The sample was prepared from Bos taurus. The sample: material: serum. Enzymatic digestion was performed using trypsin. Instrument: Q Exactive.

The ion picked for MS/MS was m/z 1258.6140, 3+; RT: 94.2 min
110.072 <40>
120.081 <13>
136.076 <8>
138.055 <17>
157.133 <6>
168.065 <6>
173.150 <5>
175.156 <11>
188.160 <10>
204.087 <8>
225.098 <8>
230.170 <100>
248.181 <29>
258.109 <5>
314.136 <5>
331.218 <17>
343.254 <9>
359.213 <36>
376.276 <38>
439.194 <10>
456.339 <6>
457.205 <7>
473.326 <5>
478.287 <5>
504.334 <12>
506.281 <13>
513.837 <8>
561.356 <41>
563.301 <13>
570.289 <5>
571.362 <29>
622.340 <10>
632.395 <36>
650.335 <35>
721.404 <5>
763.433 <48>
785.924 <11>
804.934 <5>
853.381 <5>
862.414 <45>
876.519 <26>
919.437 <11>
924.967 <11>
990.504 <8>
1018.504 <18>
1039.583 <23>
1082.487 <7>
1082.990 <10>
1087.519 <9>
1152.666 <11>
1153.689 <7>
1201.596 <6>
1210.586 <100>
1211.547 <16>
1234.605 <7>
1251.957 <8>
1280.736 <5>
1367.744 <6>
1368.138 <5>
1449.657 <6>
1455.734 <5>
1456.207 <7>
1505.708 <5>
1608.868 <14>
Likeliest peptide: (tmt)-EFGSPDGVCLHSVDAAFTCPGSSQLYIMAGQK(tmt)
Match probability: 99%
Modifications: a TMT 6/10/11-plex tag on the N-terminus and a TMT 6/10/11-plex tag on K32
Matched intensity: 65%
Bond coverage: 18 of 31
Source protein: Hemopexin (HPX, Q3SZV7)
Species: Bos taurus
Measured neutral mass: 3772.820 Da
Fragment assignments: 110.072: imm H, 120.081: imm F, 136.076: imm Y, 225.098: internal HS, 230.170: whole tag, 258.109: internal DAA, 331.218: a1, 359.213: b1, 376.276: y1, 439.194: internal HSVD, 457.205: internal PGSSQ, 478.287: a2, 504.334: y2, 506.281: b2, 561.356: y3, 563.301: b3, 570.289: internal PGSSQL, 622.340: a4, 632.395: y4, 650.335: b4, 763.433: y5, 804.934: y13^2, 862.414: b6, 876.519: y6, 919.437: b7, 990.504: a8, 1018.504: b8, 1039.583: y7, 1152.666: y8, 1234.605: b10, 1367.744: y10, 1368.138: b25^2, 1449.657: b26^2, 1505.708: y27-NH3^2, 1608.868: y13